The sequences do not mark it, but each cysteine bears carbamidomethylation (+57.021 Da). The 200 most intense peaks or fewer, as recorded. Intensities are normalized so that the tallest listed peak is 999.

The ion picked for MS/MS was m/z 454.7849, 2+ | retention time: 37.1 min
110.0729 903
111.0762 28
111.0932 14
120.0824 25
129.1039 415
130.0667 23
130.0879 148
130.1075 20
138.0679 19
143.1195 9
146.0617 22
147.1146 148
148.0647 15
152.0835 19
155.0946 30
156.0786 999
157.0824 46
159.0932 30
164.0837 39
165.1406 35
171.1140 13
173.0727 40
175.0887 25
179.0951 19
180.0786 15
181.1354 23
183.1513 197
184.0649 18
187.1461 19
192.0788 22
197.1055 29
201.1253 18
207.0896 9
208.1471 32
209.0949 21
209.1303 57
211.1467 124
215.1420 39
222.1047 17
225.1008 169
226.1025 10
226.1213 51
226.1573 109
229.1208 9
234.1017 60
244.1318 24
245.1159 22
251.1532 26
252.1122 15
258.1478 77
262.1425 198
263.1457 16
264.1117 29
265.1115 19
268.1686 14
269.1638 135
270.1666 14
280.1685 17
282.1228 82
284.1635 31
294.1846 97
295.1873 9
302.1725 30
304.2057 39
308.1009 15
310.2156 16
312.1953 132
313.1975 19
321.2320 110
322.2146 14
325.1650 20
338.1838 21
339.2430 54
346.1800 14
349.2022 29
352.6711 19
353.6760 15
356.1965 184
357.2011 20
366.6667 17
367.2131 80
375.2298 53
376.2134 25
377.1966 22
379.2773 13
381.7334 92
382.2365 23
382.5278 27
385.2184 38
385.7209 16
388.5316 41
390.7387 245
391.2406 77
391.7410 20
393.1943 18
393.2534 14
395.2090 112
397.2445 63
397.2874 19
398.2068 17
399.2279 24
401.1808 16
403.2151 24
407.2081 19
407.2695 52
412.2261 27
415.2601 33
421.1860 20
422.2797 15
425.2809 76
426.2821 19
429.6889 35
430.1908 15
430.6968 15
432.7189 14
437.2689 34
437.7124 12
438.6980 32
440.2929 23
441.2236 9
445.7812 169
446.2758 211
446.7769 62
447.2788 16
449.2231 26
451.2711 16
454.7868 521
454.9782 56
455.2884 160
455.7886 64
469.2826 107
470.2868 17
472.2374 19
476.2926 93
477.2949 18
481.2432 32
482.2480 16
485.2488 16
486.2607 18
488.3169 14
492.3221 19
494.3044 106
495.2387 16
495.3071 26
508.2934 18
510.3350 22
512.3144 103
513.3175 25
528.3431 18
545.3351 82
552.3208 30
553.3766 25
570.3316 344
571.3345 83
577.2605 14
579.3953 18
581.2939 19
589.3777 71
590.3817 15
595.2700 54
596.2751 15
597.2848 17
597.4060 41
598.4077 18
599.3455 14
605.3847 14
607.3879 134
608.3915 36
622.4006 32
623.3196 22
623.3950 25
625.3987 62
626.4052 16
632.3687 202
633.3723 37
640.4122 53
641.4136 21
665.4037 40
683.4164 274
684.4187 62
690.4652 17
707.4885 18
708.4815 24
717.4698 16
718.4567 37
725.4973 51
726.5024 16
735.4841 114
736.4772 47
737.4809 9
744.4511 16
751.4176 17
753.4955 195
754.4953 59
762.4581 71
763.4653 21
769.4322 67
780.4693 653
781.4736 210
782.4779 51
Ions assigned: 110.07 H immonium, 111.08 H immonium iso1, 138.07 y1-H2O, 156.08 y1, 157.08 y1 iso1, 183.15 internal-PL-CO, 187.15 internal-LT-CO, 201.13 internal-LS, 208.15 b2-H2O, 209.13 b2-NH3, 211.15 internal-PL, 215.14 internal-LT, 226.16 b2, 251.15 y2-H2O, 269.16 y2, 270.17 y2 iso1, 284.16 internal-TLS-H2O, 302.17 internal-TLS, 312.20 b6-NH3(2+), 321.23 b3-H2O, 322.21 b3-NH3, 338.18 y3-H2O, 339.24 b3, 356.20 y3, 357.20 y3 iso1, 381.73 y7-H2O(2+), 382.24 y7-H2O(2+) iso1, 390.74 y7(2+), 391.24 y7(2+) iso1, 391.74 y7(2+) iso2, 415.26 internal-LTLS, 422.28 b4-H2O, 425.28 internal-PLTL, 426.28 internal-PLTL iso1, 440.29 b4, 445.78 parent-H2O(2+), 446.28 parent-NH3(2+), 446.78 parent-NH3(2+) iso1, 447.28 parent-NH3(2+) iso2, 451.27 y4-H2O, 454.79 parent(2+), 455.29 parent(2+) iso1, 455.79 parent(2+) iso2, 469.28 y4, 470.29 y4 iso1, 512.31 internal-PLTLS, 513.32 internal-PLTLS iso1, 552.32 y5-H2O, 553.38 b5, 570.33 y5, 571.33 y5 iso1, 622.40 b6-H2O, 625.40 internal-PLTLSL, 626.41 internal-PLTLSL iso1, 640.41 b6, 641.41 b6 iso1, 665.40 y6-H2O, 683.42 y6, 684.42 y6 iso1, 725.50 a7, 726.50 a7 iso1, 735.48 b7-H2O, 753.50 b7, 754.50 b7 iso1, 762.46 y7-H2O, 763.47 y7-H2O iso1, 780.47 y7, 781.47 y7 iso1, 782.48 y7 iso2
Ranked matches:
1. KPLTLSLH, 99%
PTMs: none; Elemental formula: C42H73N11O11; Theoretical neutral mass: 907.5491 Da; Mass error: +6.8 ppm; Share of listed intensity explained: 62%; Bond coverage: 7 of 7; Observed mass: 907.555 Da

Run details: The sample was taken from Homo sapiens. Fragmented using HCD.